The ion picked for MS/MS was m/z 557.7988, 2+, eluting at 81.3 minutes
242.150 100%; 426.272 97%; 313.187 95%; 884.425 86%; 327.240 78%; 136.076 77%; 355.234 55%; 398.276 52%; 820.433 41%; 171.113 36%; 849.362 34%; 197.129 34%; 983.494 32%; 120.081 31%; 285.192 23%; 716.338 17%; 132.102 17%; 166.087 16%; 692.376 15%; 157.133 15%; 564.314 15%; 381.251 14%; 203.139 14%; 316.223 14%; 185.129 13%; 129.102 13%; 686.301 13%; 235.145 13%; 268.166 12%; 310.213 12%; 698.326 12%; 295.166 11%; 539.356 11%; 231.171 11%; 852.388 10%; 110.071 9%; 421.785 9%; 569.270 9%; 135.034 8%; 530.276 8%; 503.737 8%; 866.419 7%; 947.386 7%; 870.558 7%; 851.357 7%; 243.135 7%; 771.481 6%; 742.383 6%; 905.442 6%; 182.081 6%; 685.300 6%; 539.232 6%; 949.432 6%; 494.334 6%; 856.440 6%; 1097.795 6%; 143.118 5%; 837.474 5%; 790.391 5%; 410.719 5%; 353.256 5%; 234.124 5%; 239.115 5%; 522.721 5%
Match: LHAELQQYL - 0.95
Mods: none; Chemical formula: C51H79N13O15; Monoisotopic mass: 1113.5819 Da; Error: +1.1 ppm; Matched intensity: 17%; From protein: Trafficking protein particle complex subunit 12 (TRAPPC12, Q8WVT3); Protein positions: 483-491; Organism: Homo sapiens; Residues whose order the peaks leave open: L1-L5
Annotation:
m/z 110.071: imm. H
m/z 132.102: y1
m/z 136.076: imm. Y
m/z 295.166: y2
m/z 410.719: b7²⁺
m/z 564.314: b5
m/z 692.376: b6
m/z 820.433: b7
m/z 983.494: b8

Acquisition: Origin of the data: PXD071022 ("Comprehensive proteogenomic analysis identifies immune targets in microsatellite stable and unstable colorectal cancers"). The sample under study is from Homo sapiens. The peptides went into the measurement without being digested by a protease. The instrument used was Orbitrap Ascend.